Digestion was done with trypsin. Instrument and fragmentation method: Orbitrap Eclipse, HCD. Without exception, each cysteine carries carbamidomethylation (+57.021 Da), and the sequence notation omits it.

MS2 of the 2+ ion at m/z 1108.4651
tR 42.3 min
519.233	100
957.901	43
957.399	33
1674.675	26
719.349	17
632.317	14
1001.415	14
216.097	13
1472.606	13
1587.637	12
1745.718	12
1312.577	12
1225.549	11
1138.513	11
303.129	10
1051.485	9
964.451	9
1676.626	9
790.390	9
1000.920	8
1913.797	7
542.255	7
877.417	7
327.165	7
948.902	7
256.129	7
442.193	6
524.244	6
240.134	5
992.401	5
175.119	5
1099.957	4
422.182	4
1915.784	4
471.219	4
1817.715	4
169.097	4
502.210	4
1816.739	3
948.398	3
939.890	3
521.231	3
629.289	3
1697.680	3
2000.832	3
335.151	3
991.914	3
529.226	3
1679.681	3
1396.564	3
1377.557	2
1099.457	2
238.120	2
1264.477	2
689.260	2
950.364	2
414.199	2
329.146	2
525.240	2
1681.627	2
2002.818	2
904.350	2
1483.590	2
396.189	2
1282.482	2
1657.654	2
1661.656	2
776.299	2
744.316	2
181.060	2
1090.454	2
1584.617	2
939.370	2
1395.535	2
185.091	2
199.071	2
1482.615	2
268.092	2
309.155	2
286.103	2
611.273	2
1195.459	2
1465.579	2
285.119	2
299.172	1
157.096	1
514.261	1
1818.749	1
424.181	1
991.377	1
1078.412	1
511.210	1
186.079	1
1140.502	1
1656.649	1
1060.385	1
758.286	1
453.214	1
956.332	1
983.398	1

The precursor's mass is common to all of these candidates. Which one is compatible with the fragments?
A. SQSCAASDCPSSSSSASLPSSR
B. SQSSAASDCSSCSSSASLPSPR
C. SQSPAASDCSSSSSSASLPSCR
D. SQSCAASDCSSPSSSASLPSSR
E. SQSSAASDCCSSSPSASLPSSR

(C)
Matched fragment ions of the b and y series: 7 for A, 8 for B, 33 for C, 7 for D and 8 for E.

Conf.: firm, 99%
Matched peaks: SP-CO internal = 157.096, PA internal = 169.097, y1 = 175.119, SP internal = 185.091, b2-NH3 = 199.071, b2 = 216.097, SPA-H2O internal = 238.120, PAA internal = 240.134, SPA internal = 256.129, b3-H2O = 285.119, b3-NH3 = 286.103, b3 = 303.129, SPAA internal = 327.165, y2 = 335.151, y3 = 422.182, PAASD internal = 442.193, b5-H2O = 453.214, b5 = 471.219, y4-NH3 = 502.210, a6 = 514.261, y4 = 519.233, b6-H2O = 524.244, b6 = 542.255, b7-H2O = 611.273, b7 = 629.289, y5 = 632.317, y6 = 719.349, b8 = 744.316, y7 = 790.390, y8 = 877.417, b9 = 904.350, y19-H2O 2+ = 948.398, y19-NH3 2+ = 948.902, y19 2+ = 957.399, y19 2+ isotope = 957.901, y9 = 964.451, b10 = 991.377, y20-H2O 2+ = 991.914, y20-NH3 2+ = 992.401, y20 2+ = 1000.920, y20 2+ isotope = 1001.415, y10 = 1051.485, b11-H2O = 1060.385, b11 = 1078.412, precursor-H2O 2+ = 1099.457, precursor-NH3 2+ = 1099.957, y11 = 1138.513, y12 = 1225.549, y13 = 1312.577, y14 = 1472.606, b17 = 1584.617, y15 = 1587.637, y16-H2O = 1656.649, y16-NH3 = 1657.654, y16 = 1674.675, b18-H2O = 1679.681, b18 = 1697.680, y17 = 1745.718, y18 = 1816.739, y19 = 1913.797, y20 = 2000.832